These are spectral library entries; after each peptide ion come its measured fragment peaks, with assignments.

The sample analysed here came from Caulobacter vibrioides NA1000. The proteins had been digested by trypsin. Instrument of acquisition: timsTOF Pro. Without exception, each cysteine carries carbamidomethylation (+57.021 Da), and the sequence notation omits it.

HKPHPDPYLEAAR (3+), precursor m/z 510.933
- m/z 207.130 (I=339)
- m/z 213.091 (I=580)
- m/z 231.116 (I=377)
- m/z 245.103 (I=256)
- m/z 248.152 (I=445) (b2-H2O)
- m/z 250.151 (I=512)
- m/z 250.639 (I=1372) (b4++)
- m/z 257.096 (I=309)
- m/z 261.131 (I=512)
- m/z 267.163 (I=460)
- m/z 296.160 (I=437)
- m/z 299.110 (I=445)
- m/z 300.165 (I=520) (y3-NH3)
- m/z 318.191 (I=399)
- m/z 319.195 (I=452)
- m/z 321.155 (I=286)
- m/z 323.165 (I=512)
- m/z 332.137 (I=1017)
- m/z 333.679 (I=972)
- m/z 340.183 (I=475)
- m/z 344.196 (I=332)
- m/z 347.196 (I=332)
- m/z 356.676 (I=2629) (b6++)
- m/z 357.183 (I=4575)
- m/z 363.215 (I=1002) (b3)
- m/z 374.200 (I=354)
- m/z 391.204 (I=972)
- m/z 393.212 (I=414)
- m/z 407.210 (I=422)
- m/z 410.223 (I=3120) (y7++)
- m/z 410.459 (I=460)
- m/z 415.944 (I=497)
- m/z 427.739 (I=392)
- m/z 428.227 (I=738) (y4-H2O)
- m/z 443.203 (I=414)
- m/z 446.234 (I=1545) (y4)
- m/z 447.199 (I=1304) (int PHPD)
- m/z 447.211 (I=799)
- m/z 447.778 (I=595)
- m/z 448.194 (I=528)
- m/z 460.268 (I=347) (int KPHP)
- m/z 468.255 (I=286)
- m/z 472.273 (I=347)
- m/z 472.290 (I=234)
- m/z 472.734 (I=430)
- m/z 481.231 (I=520)
- m/z 481.248 (I=437)
- m/z 482.270 (I=490) (b4-H2O)
- m/z 486.267 (I=234)
- m/z 486.738 (I=784) (b8++)
- m/z 487.235 (I=1009)
- m/z 488.508 (I=218)
- m/z 500.270 (I=2389) (b4)
- m/z 516.266 (I=369) (y9++)
- m/z 527.298 (I=211)
- m/z 541.246 (I=332)
- m/z 543.292 (I=437)
- m/z 559.318 (I=5893) (y5)
- m/z 574.280 (I=859)
- m/z 575.307 (I=249)
- m/z 577.299 (I=399)
- m/z 584.791 (I=399) (y10++)
- m/z 603.288 (I=332)
- m/z 616.309 (I=347)
- m/z 619.277 (I=422)
- m/z 631.294 (I=294)
- m/z 645.263 (I=211)
- m/z 645.327 (I=475) (int PYLEAA)
- m/z 679.315 (I=339)
- m/z 687.328 (I=294)
- m/z 694.374 (I=294)
- m/z 697.373 (I=482) (y12++)
- m/z 697.874 (I=693) (y12++ isotope)
- m/z 705.360 (I=558) (y6-NH3)
- m/z 709.325 (I=558)
- m/z 712.352 (I=1861) (b6)
- m/z 713.356 (I=4702)
- m/z 722.379 (I=1831) (y6)
- m/z 732.405 (I=362)
- m/z 783.409 (I=249)
- m/z 802.417 (I=256) (y7-NH3)
- m/z 819.437 (I=9999) (y7)
- m/z 819.475 (I=309)
- m/z 822.419 (I=241)
- m/z 835.412 (I=309)
- m/z 837.354 (I=294)
- m/z 855.351 (I=203)
- m/z 864.415 (I=249)
- m/z 886.486 (I=332)
- m/z 934.466 (I=309) (y8)
- m/z 935.434 (I=347)
- m/z 944.454 (I=234)
- m/z 974.465 (I=286)
- m/z 1014.516 (I=294)
- m/z 1031.496 (I=1055)
- m/z 1031.515 (I=543) (y9)
- m/z 1031.563 (I=271)
- m/z 1085.550 (I=256) (b9)
- m/z 1266.619 (I=2035)
- m/z 1530.776 (I=2178) (parent)
Match probability: 99%

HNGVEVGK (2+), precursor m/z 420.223
- m/z 204.132 (I=564) (y2)
- m/z 207.080 (I=199)
- m/z 209.090 (I=183)
- m/z 226.115 (I=189)
- m/z 235.067 (I=191)
- m/z 235.084 (I=569) (b2-NH3)
- m/z 246.098 (I=187)
- m/z 252.110 (I=2387) (b2)
- m/z 253.133 (I=281)
- m/z 254.112 (I=621)
- m/z 270.140 (I=245)
- m/z 271.138 (I=968) (int NGV)
- m/z 286.140 (I=938) (int GVE)
- m/z 291.118 (I=795) (b3-H2O)
- m/z 292.100 (I=301) (b3-NH3)
- m/z 295.658 (I=159)
- m/z 296.154 (I=163)
- m/z 303.188 (I=279)
- m/z 303.202 (I=2135) (y3)
- m/z 303.218 (I=173)
- m/z 309.130 (I=1283) (b3)
- m/z 315.161 (I=400)
- m/z 325.183 (I=330)
- m/z 345.168 (I=338)
- m/z 357.210 (I=165)
- m/z 362.191 (I=299)
- m/z 363.181 (I=408)
- m/z 366.127 (I=305)
- m/z 380.203 (I=1981) (a4)
- m/z 381.216 (I=279)
- m/z 382.171 (I=187)
- m/z 383.153 (I=669)
- m/z 390.191 (I=287) (b4-H2O)
- m/z 391.171 (I=543) (b4-NH3)
- m/z 397.210 (I=201)
- m/z 400.184 (I=3039) (int NGVE)
- m/z 402.702 (I=209)
- m/z 403.205 (I=271)
- m/z 408.198 (I=3896) (b4)
- m/z 410.165 (I=285)
- m/z 411.218 (I=315) (parent-H2O++)
- m/z 411.704 (I=520) (parent-NH3++)
- m/z 414.226 (I=241)
- m/z 414.237 (I=542) (y4-H2O)
- m/z 415.234 (I=297)
- m/z 423.201 (I=183)
- m/z 432.245 (I=1921) (y4)
- m/z 434.246 (I=209)
- m/z 436.206 (I=205)
- m/z 436.221 (I=181)
- m/z 437.218 (I=197)
- m/z 438.176 (I=163)
- m/z 454.234 (I=231)
- m/z 471.242 (I=199)
- m/z 471.259 (I=287)
- m/z 472.252 (I=167)
- m/z 474.212 (I=486)
- m/z 491.234 (I=191)
- m/z 492.221 (I=733)
- m/z 499.253 (I=500)
- m/z 502.206 (I=1006)
- m/z 509.248 (I=2868) (a5)
- m/z 513.316 (I=161)
- m/z 519.231 (I=768) (b5-H2O)
- m/z 520.213 (I=2224) (b5-NH3)
- m/z 531.314 (I=629) (y5)
- m/z 537.240 (I=9999) (b5)
- m/z 538.219 (I=189)
- m/z 563.291 (I=227)
- m/z 573.274 (I=175)
- m/z 588.334 (I=2510) (y6)
- m/z 591.288 (I=1157)
- m/z 591.327 (I=245)
- m/z 594.257 (I=325)
- m/z 601.278 (I=319)
- m/z 608.312 (I=701) (a6)
- m/z 608.333 (I=390)
- m/z 609.326 (I=378)
- m/z 614.300 (I=237)
- m/z 618.307 (I=301)
- m/z 619.288 (I=382) (b6-NH3)
- m/z 636.308 (I=2250) (b6)
- m/z 637.283 (I=183)
- m/z 647.321 (I=428)
- m/z 657.293 (I=163)
- m/z 658.302 (I=169)
- m/z 666.339 (I=520)
- m/z 669.345 (I=183)
- m/z 669.363 (I=163)
- m/z 675.325 (I=239) (b7-H2O)
- m/z 676.305 (I=428) (b7-NH3)
- m/z 685.355 (I=327) (y7-NH3)
- m/z 685.371 (I=456)
- m/z 693.332 (I=1312) (b7)
- m/z 694.306 (I=337)
- m/z 702.378 (I=4006) (y7)
- m/z 705.396 (I=179)
- m/z 712.342 (I=1505)
- m/z 822.413 (I=916)
- m/z 839.438 (I=4057) (parent)
Match probability: 99%

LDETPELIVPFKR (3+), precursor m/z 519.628
- m/z 199.179 (I=463)
- m/z 217.134 (I=490) (y3-NH3++)
- m/z 219.114 (I=410)
- m/z 229.084 (I=289)
- m/z 274.169 (I=336) (y4++)
- m/z 280.127 (I=389)
- m/z 284.124 (I=349)
- m/z 285.075 (I=511)
- m/z 303.201 (I=806)
- m/z 303.209 (I=517) (y2)
- m/z 330.165 (I=322) (a3)
- m/z 340.186 (I=779) (int PEL)
- m/z 341.195 (I=322)
- m/z 358.158 (I=356) (b3)
- m/z 359.168 (I=329)
- m/z 359.192 (I=309)
- m/z 370.794 (I=329)
- m/z 378.086 (I=329)
- m/z 398.197 (I=490)
- m/z 398.213 (I=423)
- m/z 399.696 (I=463)
- m/z 401.113 (I=571)
- m/z 410.670 (I=376)
- m/z 411.181 (I=369)
- m/z 414.185 (I=329)
- m/z 414.208 (I=430)
- m/z 416.790 (I=511)
- m/z 425.234 (I=356)
- m/z 427.196 (I=336)
- m/z 428.689 (I=544)
- m/z 429.109 (I=403)
- m/z 431.211 (I=430)
- m/z 433.259 (I=537) (y3-NH3)
- m/z 433.869 (I=443)
- m/z 434.951 (I=497)
- m/z 443.170 (I=309)
- m/z 443.798 (I=477)
- m/z 450.238 (I=336)
- m/z 450.288 (I=369) (y3)
- m/z 453.275 (I=1256)
- m/z 454.225 (I=363)
- m/z 459.882 (I=416)
- m/z 465.778 (I=1014)
- m/z 477.118 (I=342)
- m/z 494.234 (I=389)
- m/z 495.273 (I=363)
- m/z 501.301 (I=839) (y8++)
- m/z 502.719 (I=376)
- m/z 509.069 (I=309)
- m/z 511.749 (I=329)
- m/z 527.282 (I=275)
- m/z 532.330 (I=275)
- m/z 533.332 (I=336)
- m/z 538.258 (I=296) (b5-H2O)
- m/z 543.218 (I=275)
- m/z 547.335 (I=9999) (y4)
- m/z 548.325 (I=625)
- m/z 554.324 (I=329)
- m/z 556.257 (I=289) (b5)
- m/z 557.269 (I=369)
- m/z 565.350 (I=302)
- m/z 583.357 (I=571)
- m/z 588.827 (I=490)
- m/z 590.315 (I=322)
- m/z 614.806 (I=296)
- m/z 632.279 (I=336)
- m/z 642.280 (I=296)
- m/z 646.375 (I=2203)
- m/z 646.407 (I=5693) (y5)
- m/z 652.287 (I=322)
- m/z 655.884 (I=309) (y11-H2O++)
- m/z 656.368 (I=806) (y11-NH3++)
- m/z 658.376 (I=423)
- m/z 665.350 (I=282)
- m/z 667.282 (I=799) (b6-H2O)
- m/z 685.301 (I=369) (b6)
- m/z 688.397 (I=718)
- m/z 713.883 (I=289) (y12-NH3++)
- m/z 714.392 (I=785)
- m/z 723.898 (I=544)
- m/z 759.447 (I=349)
- m/z 759.485 (I=2707) (y6)
- m/z 760.450 (I=470)
- m/z 763.371 (I=511)
- m/z 770.370 (I=309)
- m/z 781.366 (I=369)
- m/z 792.422 (I=363)
- m/z 798.392 (I=2405) (b7)
- m/z 855.541 (I=296) (y7-NH3)
- m/z 872.580 (I=1712) (y7)
- m/z 875.461 (I=322)
- m/z 912.507 (I=296)
- m/z 941.559 (I=296)
- m/z 983.591 (I=296) (y8-H2O)
- m/z 984.594 (I=322) (y8-NH3)
- m/z 985.369 (I=302)
- m/z 1003.636 (I=329)
- m/z 1098.672 (I=8798) (y9)
- m/z 1199.717 (I=2968) (y10)
- m/z 1443.790 (I=1302) (y12)
Match probability: 99%